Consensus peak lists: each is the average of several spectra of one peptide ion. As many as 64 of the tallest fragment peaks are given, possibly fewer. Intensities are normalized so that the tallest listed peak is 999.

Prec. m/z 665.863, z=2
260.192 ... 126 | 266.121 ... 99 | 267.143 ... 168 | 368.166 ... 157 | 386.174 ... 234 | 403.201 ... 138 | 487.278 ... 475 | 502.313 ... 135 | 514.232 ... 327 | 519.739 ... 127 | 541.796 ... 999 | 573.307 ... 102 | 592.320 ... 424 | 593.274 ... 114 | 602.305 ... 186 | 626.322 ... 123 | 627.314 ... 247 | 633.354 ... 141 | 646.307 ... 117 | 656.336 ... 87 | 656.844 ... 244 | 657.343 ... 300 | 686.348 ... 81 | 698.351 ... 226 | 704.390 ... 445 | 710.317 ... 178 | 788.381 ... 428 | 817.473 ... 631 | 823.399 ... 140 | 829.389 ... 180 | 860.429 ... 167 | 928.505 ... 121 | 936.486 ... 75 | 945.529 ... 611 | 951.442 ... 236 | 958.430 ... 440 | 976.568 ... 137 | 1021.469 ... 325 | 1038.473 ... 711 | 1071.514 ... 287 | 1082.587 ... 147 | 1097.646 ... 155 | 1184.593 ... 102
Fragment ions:
* 260.192 = y2
* 266.121 = internal HQ
* 368.166 = b3-H2O
* 386.174 = b3
* 502.313 = y4
* 514.232 = b4
* 541.796 = y9^2
* 592.320 = y10^2
* 627.314 = b5
* 633.354 = y5
* 656.844 = precursor-H2O^2
* 657.343 = precursor-NH3^2
* 698.351 = b6
* 704.390 = y6
* 817.473 = y7
* 829.389 = b7
* 928.505 = y8-NH3
* 945.529 = y8
* 958.430 = b8
* 1071.514 = b9
* 1082.587 = y9
* 1184.593 = b10
Likeliest peptide: FTHQLAMELIK
Certainty: high
Could also be: n/a
Elemental formula: C61H99N15O16S | Calculated monoisotopic mass: 1329.7115 Da | Intensity explained: 61% | Bonds covered: 10 of 10 | Residues the ladder does not order: none

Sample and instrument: Taxonomy: Zea mays. The technique used to fragment the peptides was CID.